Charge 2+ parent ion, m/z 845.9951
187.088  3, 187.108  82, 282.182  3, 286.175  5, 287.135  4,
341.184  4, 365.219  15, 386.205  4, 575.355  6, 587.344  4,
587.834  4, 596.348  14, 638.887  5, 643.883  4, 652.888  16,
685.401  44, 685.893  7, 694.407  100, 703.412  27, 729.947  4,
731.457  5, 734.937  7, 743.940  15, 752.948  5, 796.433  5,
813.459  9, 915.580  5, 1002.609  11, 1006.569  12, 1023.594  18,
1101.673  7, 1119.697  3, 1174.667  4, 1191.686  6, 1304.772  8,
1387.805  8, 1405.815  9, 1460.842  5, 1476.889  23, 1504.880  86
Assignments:
y2 +PA: 187.108
y3 +V: 286.175
b3 +QGT: 287.135
b4 +V: 386.205
b8: 813.459
b10 +PL: 1023.594
b12 +PA: 1191.686
b12++: 596.348
b13 +L: 1304.772
b13++: 652.888
b14 +T: 1405.815
b14++: 703.412
b15 +V: 1504.880
b15++: 752.948
b8-NH3: 796.433
b10-NH3: 1006.569
b12-NH3: 1174.667
b12-H2O++: 587.344
b12-NH3++: 587.834
b13-H2O++: 643.883
b14-H2O: 1387.805
b14-H2O++: 694.407
b15-H2O++: 743.940
a15: 1476.889
internal LPA: 282.182
Leading candidate: QGTVSALRPLPALTVPA
P(correct): 0.99
Alternative assignments: -
PTMs: none
Molecular formula: C76H131N21O22
Calculated mass: 1689.9778 Da
Stretches of unproven order: Q1-T3, S5-R8, P9-L10, P11-A12, P16-A17

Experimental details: Organisms in this study: Yarrowia lipolytica and Rhodotorula toruloides. Sample details: strain: IFO0880; material: cells; method: label-free data-dependent acquisition, Orbitrap Fusion Lumos. Protease used: trypsin. Fragment ions were generated by HCD.